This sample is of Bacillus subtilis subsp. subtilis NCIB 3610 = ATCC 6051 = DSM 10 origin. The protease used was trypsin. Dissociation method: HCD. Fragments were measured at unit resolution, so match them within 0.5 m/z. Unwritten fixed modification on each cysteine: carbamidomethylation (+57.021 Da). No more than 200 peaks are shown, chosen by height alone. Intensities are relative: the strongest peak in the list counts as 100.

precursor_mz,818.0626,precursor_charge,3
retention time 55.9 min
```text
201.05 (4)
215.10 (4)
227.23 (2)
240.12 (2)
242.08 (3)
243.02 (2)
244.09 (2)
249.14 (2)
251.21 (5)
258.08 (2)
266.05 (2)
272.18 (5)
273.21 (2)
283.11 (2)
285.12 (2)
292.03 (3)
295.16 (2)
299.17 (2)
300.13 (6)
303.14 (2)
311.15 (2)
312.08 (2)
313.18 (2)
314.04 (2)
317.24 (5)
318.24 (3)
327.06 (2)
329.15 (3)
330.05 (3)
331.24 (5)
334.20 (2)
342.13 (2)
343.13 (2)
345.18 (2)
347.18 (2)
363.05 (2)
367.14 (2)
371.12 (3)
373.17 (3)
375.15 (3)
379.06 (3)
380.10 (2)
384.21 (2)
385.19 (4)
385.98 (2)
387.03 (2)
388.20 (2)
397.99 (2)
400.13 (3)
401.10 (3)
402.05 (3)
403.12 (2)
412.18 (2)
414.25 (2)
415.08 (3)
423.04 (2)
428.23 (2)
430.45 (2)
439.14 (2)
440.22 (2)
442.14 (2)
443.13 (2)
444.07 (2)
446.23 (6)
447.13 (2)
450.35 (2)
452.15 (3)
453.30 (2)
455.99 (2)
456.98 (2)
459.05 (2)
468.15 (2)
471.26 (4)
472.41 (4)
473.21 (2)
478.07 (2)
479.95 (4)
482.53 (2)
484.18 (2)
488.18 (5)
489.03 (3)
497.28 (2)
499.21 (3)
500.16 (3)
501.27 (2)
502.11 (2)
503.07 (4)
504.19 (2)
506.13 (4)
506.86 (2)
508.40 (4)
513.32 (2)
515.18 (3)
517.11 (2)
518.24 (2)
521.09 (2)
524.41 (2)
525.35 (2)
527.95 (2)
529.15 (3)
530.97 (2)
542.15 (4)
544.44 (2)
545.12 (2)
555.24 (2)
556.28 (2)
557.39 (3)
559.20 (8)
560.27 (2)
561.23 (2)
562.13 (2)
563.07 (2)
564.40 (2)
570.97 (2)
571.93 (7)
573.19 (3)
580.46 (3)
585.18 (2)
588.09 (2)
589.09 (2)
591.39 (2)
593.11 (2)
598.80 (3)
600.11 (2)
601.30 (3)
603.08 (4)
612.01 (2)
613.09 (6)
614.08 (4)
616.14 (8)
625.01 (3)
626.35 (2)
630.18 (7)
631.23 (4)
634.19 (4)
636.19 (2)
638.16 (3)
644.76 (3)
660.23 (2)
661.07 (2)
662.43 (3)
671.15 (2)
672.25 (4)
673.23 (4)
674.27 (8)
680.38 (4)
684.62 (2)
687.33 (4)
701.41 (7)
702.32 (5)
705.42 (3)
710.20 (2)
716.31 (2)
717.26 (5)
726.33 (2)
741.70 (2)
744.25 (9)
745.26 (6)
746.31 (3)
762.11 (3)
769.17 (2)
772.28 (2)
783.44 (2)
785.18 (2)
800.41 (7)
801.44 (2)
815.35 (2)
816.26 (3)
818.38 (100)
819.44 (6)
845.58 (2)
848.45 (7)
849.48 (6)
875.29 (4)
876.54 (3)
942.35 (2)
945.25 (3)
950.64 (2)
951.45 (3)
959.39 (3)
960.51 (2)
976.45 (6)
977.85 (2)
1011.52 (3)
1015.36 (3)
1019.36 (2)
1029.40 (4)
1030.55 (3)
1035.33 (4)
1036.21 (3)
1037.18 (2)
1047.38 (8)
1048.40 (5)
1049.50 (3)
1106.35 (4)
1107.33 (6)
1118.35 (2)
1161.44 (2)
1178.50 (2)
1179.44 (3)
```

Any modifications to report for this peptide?
None to report.

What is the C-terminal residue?
K = lysine.

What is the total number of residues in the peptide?
A total of 22 residues.

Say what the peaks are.
317.24 y3+, 446.23 y4+, 559.20 y5+, 630.18 y6+, 701.41 y7+, 848.45 y8+, 976.45 y9+, 1047.38 y10+, 1178.50 y11+, 251.21 b2+, 379.06 b3+, 542.15 b4+, 613.09 b5+, 744.25 b6+, 875.29 b7+, 1035.33 b8+, 1106.35 b9+, 876.54 b15++, 447.13 y4+ isotope, 560.27 y5+ isotope, 745.26 b6+ isotope, 1036.21 b8+ isotope, 1048.40 y10+ isotope

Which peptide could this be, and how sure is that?
IHQYAMMCAPAMAQFAALEGLK (very high, 99%)

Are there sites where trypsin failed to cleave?
No missed sites.

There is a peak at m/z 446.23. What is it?
The peak at m/z 446.23 belongs to y4+, i.e. the last 4 residues (EGLK), charge 1+.

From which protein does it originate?
Putative aminotransferase YugH (yugH, Q795M6), residues 259 to 280.